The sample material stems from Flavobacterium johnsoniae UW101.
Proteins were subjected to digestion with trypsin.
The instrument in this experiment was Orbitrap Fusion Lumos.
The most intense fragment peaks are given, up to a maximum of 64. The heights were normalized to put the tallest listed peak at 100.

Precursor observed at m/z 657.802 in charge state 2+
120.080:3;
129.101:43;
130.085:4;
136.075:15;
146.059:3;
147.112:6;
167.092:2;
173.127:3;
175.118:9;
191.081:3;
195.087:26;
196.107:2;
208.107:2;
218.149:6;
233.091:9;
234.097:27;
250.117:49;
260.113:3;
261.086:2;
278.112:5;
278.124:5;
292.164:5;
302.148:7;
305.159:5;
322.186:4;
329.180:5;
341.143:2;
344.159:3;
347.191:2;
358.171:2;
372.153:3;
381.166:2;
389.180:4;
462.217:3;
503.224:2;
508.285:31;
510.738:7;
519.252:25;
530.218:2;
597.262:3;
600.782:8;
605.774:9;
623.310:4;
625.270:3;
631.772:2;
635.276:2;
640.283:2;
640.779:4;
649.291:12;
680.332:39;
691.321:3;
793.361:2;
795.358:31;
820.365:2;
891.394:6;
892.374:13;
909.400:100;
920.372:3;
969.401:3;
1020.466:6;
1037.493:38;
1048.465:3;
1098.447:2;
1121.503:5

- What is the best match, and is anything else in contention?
  NYKNDGDSVFR, 99%

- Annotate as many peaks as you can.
  120.080 → F immonium
136.075 → Y immonium
175.118 → y1
250.117 → a2
261.086 → b2-NH3
278.112 → b2
292.164 → internal YK
305.159 → y2-NH3
322.186 → y2
358.171 → internal KND
389.180 → b3-NH3
503.224 → b4-NH3
508.285 → y4
510.738 → y9-NH3++
519.252 → y9++
600.782 → y10++
623.310 → y5
635.276 → b5
649.291 → precursor-NH3++
680.332 → y6
795.358 → y7
891.394 → y8-H2O
892.374 → y8-NH3
909.400 → y8
1020.466 → y9-NH3
1037.493 → y9

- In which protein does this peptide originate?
  succinate dehydrogenase (Fjoh_3325, A5FEM1), residues 84 to 94.

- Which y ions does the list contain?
  y1, y2, y4, y5, y6, y7, y8, y9 and y10.